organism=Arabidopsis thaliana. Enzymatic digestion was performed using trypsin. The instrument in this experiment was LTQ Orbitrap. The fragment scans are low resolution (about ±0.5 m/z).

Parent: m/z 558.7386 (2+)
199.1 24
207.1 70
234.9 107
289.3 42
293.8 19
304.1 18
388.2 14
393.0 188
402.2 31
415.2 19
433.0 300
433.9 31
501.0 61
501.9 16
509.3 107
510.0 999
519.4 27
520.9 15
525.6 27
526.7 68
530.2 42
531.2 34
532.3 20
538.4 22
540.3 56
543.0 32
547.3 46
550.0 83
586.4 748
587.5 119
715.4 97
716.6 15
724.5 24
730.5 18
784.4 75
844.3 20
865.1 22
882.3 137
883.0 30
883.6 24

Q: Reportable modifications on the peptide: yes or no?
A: Yes. The peptide carries the following: phosphorylation on S3.

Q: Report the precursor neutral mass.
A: Neutral mass = 2 × (m/z − 1.00728) = 1115.463 Da.

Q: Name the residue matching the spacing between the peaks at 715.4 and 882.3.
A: A difference of 166.9 is observed; it matches serine (S) with phosphorylation, residue mass 167.0.

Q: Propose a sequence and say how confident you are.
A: SFS(+79.97)EPSLNR
Probability correct: 0.99
Also possible: n/a

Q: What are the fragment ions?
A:
| m/z | ion |
|---|---|
| 510.0 | parent-H3PO4^2+ |
| 586.4 | y5 |
| 433.0 | b4-H3PO4 or y7-H2O^2+ |
| 393.0 | y7-H3PO4^2+ |
| 882.3 | y7 |
| 587.5 | y5 isotope |
| 234.9 | b2 |
| 715.4 | y6 |
| 550.0 | parent-H2O^2+ |
| 784.4 | y7-H3PO4 |
| 207.1 | a2 |
| 289.3 | y2 |
| 530.2 | b5-H3PO4 |
| 844.3 | b8-H3PO4 |
| 304.1 | b3-H3PO4 |
| 730.5 | b7-H3PO4 |
| 716.6 | y6 isotope |

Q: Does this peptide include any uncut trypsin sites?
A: Zero.